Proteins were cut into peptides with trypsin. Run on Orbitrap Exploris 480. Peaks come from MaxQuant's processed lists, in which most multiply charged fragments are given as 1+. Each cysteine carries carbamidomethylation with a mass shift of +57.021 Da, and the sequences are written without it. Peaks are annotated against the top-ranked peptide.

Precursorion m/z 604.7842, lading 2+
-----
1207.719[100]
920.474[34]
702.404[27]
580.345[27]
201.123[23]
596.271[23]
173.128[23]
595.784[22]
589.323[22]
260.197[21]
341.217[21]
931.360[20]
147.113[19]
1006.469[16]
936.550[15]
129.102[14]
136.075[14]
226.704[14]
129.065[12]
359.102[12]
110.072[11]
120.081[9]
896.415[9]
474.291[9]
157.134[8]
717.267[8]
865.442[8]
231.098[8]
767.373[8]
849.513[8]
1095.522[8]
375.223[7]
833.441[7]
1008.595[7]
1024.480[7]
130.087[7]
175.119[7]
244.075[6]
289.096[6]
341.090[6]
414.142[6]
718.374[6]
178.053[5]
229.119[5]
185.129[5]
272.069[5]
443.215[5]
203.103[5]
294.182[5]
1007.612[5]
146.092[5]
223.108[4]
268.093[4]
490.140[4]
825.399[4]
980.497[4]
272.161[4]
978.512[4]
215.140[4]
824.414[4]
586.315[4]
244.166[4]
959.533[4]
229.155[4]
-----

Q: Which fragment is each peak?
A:
920.474 y8
702.404 y6
596.271 parent-NH3(2+)
595.784 parent-H2O(2+)
589.323 y5
260.197 y2
931.360 b8-H2O
147.113 y1
129.102 y1-H2O
359.102 b3-NH3
474.291 y4
717.267 b6-H2O
375.223 y3
833.441 y7
130.087 y1-NH3
289.096 b2
272.069 b2-NH3
443.215 internal LDVD
490.140 b4-NH3

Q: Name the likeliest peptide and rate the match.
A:
1. QCSMLDVDLK (99%)

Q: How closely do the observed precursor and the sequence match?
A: Theory gives m/z 604.7861; the error is then -3.2 ppm.